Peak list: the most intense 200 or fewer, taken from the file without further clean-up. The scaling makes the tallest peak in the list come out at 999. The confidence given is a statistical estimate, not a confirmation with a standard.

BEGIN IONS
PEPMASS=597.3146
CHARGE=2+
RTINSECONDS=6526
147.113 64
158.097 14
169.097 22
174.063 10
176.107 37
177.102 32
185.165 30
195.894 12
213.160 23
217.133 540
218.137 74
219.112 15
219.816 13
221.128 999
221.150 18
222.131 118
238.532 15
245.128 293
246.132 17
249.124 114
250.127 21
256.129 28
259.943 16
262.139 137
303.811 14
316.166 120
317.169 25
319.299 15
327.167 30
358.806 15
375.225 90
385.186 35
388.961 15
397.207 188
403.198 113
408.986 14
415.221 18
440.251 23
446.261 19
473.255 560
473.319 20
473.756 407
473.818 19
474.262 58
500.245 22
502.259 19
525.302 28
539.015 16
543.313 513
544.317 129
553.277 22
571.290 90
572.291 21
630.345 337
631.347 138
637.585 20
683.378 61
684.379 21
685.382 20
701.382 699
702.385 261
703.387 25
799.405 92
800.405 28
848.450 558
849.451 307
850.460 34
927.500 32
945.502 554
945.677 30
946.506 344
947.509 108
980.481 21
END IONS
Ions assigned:
  147.11 y1 +K
  262.14 y2 +D
  375.23 y3 +L
  446.26 y4 +A
  543.31 y5 +P
  630.35 y6 +S
  701.38 y7 +A
  848.45 y8 +F
  945.50 y9 +P
  473.26 y9 2+
  249.12 b2 +TF
  525.30 y5-H2O
  927.50 y9-H2O
  221.13 a2
  169.10 int(PA)
  217.13 int(FP-CO)
  219.11 int(FA)
  245.13 int(FP)
  256.13 int(ASP)
  316.17 int(PFA)
  327.17 int(ASPA)
  397.21 int(PALD)
  403.20 int(PFAS)
  571.29 int(PFASPA)
  218.14 int(FP-CO) iso1
  222.13 a2 iso1
  246.13 int(FP) iso1
  250.13 b2 iso1
  317.17 int(PFA) iso1
  473.76 y9 2+ iso1
  474.26 y9 2+ iso2
  544.32 y5 iso1
  572.29 int(PFASPA) iso1
  631.35 y6 iso1
  702.39 y7 iso1
  703.39 y7 iso2
  849.45 y8 iso1
  850.46 y8 iso2
  946.51 y9 iso1
  947.51 y9 iso2
Leading candidate: TFPFASPALDK, 99%
Modifications: none
Chemical formula: C57H84N12O16
Theoretical neutral mass: 1192.6128 Da
Precursor mass error: +1.5 ppm
Stretches of unproven order: T1-F2

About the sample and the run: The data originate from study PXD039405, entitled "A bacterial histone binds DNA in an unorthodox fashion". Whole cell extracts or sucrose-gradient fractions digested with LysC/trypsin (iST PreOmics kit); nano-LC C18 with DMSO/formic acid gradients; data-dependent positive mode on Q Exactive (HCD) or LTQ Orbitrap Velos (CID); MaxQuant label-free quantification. Recorded for this sample: organism: Bdellovibrio bacteriovorus; material: cells; extract: whole cell extract; method: Q Exactive, HCD, 120 min gradient. Cleavage enzyme: trypsin. The peptide ions were fragmented by HCD.